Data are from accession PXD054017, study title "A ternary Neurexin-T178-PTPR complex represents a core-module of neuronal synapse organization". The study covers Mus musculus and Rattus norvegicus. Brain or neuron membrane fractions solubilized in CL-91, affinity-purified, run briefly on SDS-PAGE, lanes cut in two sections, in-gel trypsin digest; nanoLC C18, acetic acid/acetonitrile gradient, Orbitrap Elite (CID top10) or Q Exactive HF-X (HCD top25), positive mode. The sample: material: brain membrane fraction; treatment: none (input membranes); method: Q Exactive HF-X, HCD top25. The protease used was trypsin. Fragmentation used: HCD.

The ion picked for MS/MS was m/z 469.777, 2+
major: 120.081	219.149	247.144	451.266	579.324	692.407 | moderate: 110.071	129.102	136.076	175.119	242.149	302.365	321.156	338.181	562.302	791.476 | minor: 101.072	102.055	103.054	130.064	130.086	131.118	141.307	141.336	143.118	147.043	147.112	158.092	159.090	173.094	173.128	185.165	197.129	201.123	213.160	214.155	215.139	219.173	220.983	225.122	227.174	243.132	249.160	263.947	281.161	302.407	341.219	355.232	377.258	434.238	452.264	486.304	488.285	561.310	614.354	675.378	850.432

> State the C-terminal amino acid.
R = arginine.

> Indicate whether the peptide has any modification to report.
None.

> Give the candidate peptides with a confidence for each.
FVLQIYR (prob. 0.99)

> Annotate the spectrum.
{"692.407": "y5", "120.081": "immonium F", "219.149": "a2", "579.324": "y4", "247.144": "b2", "451.266": "y3", "175.119": "y1", "242.149": "internal LQ", "791.476": "y6", "338.181": "y2", "136.076": "immonium Y", "321.156": "y2-NH3", "562.302": "y4-NH3", "434.238": "y3-NH3", "185.165": "internal VL-CO", "675.378": "y5-NH3", "158.092": "y1-NH3", "355.232": "internal LQI", "561.310": "y4-H2O", "452.264": "y3 iso1", "214.155": "internal LQ-CO", "488.285": "b4", "341.219": "internal VLQ", "101.072": "immonium Q", "213.160": "internal VL"}

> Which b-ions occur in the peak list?
b2 and b4.